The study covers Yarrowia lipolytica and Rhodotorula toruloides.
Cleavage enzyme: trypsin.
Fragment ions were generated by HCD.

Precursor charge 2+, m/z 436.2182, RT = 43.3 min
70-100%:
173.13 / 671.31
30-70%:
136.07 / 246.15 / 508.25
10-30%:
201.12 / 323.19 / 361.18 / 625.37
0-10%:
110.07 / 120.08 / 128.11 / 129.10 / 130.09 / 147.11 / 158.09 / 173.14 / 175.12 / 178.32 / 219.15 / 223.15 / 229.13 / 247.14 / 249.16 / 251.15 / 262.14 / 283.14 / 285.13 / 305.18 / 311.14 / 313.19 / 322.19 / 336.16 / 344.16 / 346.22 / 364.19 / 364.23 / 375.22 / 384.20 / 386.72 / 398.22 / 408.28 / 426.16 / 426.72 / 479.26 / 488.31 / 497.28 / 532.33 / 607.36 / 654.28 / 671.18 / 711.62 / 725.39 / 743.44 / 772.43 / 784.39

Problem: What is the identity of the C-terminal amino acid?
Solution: Arginine, written R.

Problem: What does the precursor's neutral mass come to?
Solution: 870.422 Da, where the mass equals 2 times (m/z − 1.00728).

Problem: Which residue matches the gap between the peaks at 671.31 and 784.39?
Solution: The distance between the peaks is 113.08, which fits the residue mass of leucine or isoleucine (L/I), 113.08.

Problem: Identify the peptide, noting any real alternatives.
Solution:
* SLYFDAR	99%

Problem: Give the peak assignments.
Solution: 175.12: y1; 246.15: y2; 361.18: y3; 508.25: y4; 671.31: y5; 336.16: y5++; 784.39: y6; 201.12: b2; 364.19: b3; 158.09: y1-NH3; 229.13: y2-NH3; 344.16: y3-NH3; 654.28: y5-NH3; 173.13: a2; 283.14: int(YF-CO); 311.14: int(YF); 426.16: int(YFD); 120.08: imm F; 136.07: imm Y

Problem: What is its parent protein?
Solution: Short-chain dehydrogenase/reductase SDR family protein (FGENESH: predicted gene_1.637, A0A0K3CCB9, Rhodotorula toruloides), residues 219 to 225; it is shared, with other genes numbering 1.

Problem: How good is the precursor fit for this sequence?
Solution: Using the theoretical m/z of 436.2191, one obtains an error of -2.0 ppm.

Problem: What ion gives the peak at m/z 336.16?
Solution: m/z: 336.16 | Ion: y5++ | Description: the last 5 residues (YFDAR), charge 2+

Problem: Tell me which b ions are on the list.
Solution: b2 and b3.